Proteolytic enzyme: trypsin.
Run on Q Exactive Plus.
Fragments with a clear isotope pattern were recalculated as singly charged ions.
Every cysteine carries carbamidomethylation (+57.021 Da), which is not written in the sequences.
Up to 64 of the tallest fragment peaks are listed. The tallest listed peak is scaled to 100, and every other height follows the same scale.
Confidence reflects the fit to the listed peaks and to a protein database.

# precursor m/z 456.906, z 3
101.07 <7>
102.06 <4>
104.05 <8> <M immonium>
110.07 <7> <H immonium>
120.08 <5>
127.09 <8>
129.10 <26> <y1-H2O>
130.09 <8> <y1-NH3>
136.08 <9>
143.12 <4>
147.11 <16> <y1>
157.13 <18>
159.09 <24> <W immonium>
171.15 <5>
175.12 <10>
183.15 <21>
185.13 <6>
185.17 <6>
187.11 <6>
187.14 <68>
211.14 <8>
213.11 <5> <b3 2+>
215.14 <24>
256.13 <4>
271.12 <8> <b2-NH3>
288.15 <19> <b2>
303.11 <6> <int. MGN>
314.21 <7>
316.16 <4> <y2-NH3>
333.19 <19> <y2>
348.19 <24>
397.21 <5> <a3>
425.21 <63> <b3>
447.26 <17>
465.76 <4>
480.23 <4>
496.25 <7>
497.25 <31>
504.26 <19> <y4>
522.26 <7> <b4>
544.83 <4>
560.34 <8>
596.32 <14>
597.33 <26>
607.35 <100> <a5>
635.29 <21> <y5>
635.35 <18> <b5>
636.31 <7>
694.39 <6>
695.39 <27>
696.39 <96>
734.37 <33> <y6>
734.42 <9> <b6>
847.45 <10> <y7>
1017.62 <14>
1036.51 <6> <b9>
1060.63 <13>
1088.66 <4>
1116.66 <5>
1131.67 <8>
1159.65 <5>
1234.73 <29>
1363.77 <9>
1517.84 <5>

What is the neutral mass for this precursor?
By the relation M = (m/z − 1.00728) × 3, M is 1367.696 Da.

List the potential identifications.
MRHPLVMGNWK
Estimated probability: 0.99
Other candidates: -

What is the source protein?
Triosephosphate isomerase (tpiA, Q9Z6B9), residues 1 to 11.

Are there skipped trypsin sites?
Missed cleavage count: 1; located after R2.